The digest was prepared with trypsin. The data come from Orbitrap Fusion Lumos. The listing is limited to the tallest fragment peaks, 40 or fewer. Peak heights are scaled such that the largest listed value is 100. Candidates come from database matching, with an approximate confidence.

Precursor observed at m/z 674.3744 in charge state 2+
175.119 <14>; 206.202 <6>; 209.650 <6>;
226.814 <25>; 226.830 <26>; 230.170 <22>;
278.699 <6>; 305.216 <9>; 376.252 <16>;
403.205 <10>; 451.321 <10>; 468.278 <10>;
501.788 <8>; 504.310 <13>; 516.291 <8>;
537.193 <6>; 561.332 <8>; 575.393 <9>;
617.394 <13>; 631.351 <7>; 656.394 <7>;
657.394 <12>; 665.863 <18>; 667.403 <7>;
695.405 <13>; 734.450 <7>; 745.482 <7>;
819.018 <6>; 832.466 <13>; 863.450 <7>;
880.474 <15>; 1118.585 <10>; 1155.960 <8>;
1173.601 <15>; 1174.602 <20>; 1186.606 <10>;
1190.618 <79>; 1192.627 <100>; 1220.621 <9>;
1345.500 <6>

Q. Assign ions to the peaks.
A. 175.119: y1 +R; 403.205: y4 +GGN; 516.291: y5 +L; 880.474: y8 +NLH; 468.278: b1 +(+304.21)-Y; 695.405: b3 +NL; 832.466: b4 +H; 501.788: b6^2+ +LG; 863.450: y8-17; 665.863: precursor-17^2+; 305.216: cleaved tag

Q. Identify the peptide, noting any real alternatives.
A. (+304.21)-YNLHLGGNR 99%

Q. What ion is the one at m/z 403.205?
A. At m/z 403.205 the ion is y4, which denotes the last 4 residues (GGNR), charge 1+.